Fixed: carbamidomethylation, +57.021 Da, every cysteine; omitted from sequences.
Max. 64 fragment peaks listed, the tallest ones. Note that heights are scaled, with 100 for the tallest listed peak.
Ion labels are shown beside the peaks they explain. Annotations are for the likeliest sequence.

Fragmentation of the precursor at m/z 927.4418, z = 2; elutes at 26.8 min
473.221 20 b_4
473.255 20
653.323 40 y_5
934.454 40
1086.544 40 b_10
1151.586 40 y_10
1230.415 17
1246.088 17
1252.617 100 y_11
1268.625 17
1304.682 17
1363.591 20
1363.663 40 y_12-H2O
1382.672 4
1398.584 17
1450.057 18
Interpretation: ETLEETGLNVDSYIDR, 90%
Modified residues: none
Theoretical neutral mass: 1852.8691 Da
Error: -0.0 ppm
Intensity explained: 60%
Bond coverage: 5 of 15
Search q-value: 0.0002
Order not fixed by the main ion series: E1-E4, G7-V10, S12-R16

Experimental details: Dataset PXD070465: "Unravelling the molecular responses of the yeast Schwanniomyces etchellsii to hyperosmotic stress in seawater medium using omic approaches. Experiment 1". Conditions of this sample: organism: Schwanniomyces etchellsii; strain: CECT 11406; material: yeast cells. The protein sample was treated with trypsin for digestion. The instrument in this experiment was TripleTOF 6600+.